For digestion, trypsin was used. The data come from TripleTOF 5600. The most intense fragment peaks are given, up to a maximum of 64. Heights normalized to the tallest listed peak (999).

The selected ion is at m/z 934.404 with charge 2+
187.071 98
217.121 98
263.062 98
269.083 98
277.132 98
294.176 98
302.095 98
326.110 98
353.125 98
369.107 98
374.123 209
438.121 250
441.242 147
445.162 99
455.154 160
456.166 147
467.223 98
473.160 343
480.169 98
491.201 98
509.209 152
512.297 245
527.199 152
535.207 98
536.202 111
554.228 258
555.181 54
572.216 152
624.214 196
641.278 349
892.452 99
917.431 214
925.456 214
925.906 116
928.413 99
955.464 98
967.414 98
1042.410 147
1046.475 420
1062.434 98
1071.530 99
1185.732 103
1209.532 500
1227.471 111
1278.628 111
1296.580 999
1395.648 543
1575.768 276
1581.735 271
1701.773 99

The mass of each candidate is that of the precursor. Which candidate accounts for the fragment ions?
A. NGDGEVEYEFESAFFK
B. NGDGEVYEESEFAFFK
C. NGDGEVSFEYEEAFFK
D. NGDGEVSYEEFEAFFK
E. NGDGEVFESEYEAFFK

D, NGDGEVSYEEFEAFFK. Ion types: b and y; matched: 7 for A, 7 for B, 9 for C, 11 for D and 8 for E.

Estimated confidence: confident, 99%
What each peak is:
| m/z | ion |
|---|---|
| 1296.580 | y10 |
| 1395.648 | y11 |
| 1209.532 | y9 |
| 1046.475 | y8 |
| 473.160 | b5 |
| 1581.735 | y13 |
| 554.228 | b6-H2O |
| 512.297 | y4 |
| 917.431 | y7 |
| 455.154 | b5-H2O |
| 572.216 | b6 |
| 441.242 | y3 |
| 925.906 | prec-NH3++ |
| 1227.471 | b11 |
| 445.162 | a5 |
| 187.071 | int GE |
| 269.083 | b3-H2O |
| 294.176 | y2 |
| 302.095 | int DGE |
| 326.110 | b4-H2O |